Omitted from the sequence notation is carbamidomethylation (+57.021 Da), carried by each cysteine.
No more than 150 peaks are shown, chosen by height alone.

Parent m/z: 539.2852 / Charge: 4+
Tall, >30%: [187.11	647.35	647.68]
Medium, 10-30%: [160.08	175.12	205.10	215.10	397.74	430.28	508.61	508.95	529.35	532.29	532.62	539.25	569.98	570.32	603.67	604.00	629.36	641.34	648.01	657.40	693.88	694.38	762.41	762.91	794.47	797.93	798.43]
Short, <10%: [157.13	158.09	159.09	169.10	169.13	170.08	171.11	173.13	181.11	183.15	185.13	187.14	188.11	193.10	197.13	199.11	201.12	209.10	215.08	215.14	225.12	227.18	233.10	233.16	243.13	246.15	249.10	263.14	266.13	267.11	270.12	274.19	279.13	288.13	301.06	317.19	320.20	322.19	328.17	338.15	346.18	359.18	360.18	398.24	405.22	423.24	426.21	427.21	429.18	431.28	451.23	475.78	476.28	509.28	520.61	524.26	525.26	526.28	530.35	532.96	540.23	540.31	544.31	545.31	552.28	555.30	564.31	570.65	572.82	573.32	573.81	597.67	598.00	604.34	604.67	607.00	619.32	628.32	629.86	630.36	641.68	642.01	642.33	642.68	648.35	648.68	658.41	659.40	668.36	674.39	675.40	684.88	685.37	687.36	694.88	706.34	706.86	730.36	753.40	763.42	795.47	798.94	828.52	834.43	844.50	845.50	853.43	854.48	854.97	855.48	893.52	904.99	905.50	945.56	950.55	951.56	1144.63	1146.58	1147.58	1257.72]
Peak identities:
ion	m/z
y1	175.12
y2	246.15
y3	317.19
y4	430.28
y5	529.35
y6	657.40
y7	794.47
y7(2+)	397.74
y8	893.52
y9	950.55
y9(2+)	475.78
y10(2+)	544.31
y11	1144.63
y11(2+)	572.82
y12	1257.72
y12(2+)	629.36
y13(2+)	693.88
y14(2+)	762.41
y14(3+)	508.61
y15(2+)	797.93
y15(3+)	532.29
y16(2+)	854.48
y16(3+)	569.98
y17(2+)	904.99
y17(3+)	603.67
y18(3+)	647.35
b2	215.10
y1-NH3	158.09
y11-NH3(2+)	564.31
y13-H2O(2+)	684.88
y13-NH3(2+)	685.37
y14-H2O(2+)	753.40
b4-H2O	429.18
b10-H2O(2+)	525.26
a2	187.11
int. LA-CO	157.13
int. LG	171.11
int. AH-CO	181.11
int. LA	185.13
int. TL-CO	187.14
int. TL-H2O	197.13
int. MT-CO	205.10
int. AH	209.10
int. MT-H2O	215.08
int. TL	215.14
int. EL-H2O	225.12
int. MT	233.10
int. EL	243.13
int. HE-H2O	249.10
int. HQ	266.13
int. HE	267.11
int. LAH	322.19
int. MTL-H2O	328.17
int. AHE	338.15
int. MTL	346.18
int. TLAH	423.24
int. LAHE	451.23
a2 13C	188.11
y7(2+) 13C	398.24
y4 13C	431.28
y9(2+) 13C	476.28
y14(3+) 13C	508.95
y14(3+) 13C2	509.28
y5 13C	530.35
y15(3+) 13C	532.62
y15(3+) 13C2	532.96
y16(3+) 13C	570.32
y16(3+) 13C2	570.65
y11(2+) 13C	573.32
y17(3+) 13C	604.00
y17(3+) 13C2	604.34
y17(3+) 13C3	604.67
y12(2+) 13C	629.86
y12(2+) 13C2	630.36
y18(3+) 13C	647.68
y18(3+) 13C2	648.01
y18(3+) 13C3	648.35
y6 13C	658.41
y13(2+) 13C	694.38
y13(2+) 13C2	694.88
y14(2+) 13C	762.91
y14(2+) 13C2	763.42
y7 13C	795.47
y15(2+) 13C	798.43
y15(2+) 13C2	798.94
y16(2+) 13C	854.97
y16(2+) 13C2	855.48
Match: DVMTLAHELGHGVHQVLAAR
Assignment confidence: 99%
Modifications: none; Chemical formula: C93H152N30O27S; Calculated monoisotopic mass: 2153.1164 Da; Share of listed intensity explained: 81%; Precursor neutral mass: 2153.112 Da

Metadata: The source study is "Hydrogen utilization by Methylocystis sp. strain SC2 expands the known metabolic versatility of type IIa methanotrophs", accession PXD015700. The sample was taken from Methylocystis hydrogenophila. Sample conditions: strain: SC2; material: cells. The enzyme used for digestion was trypsin. The experiment used Q Exactive as its mass spectrometer.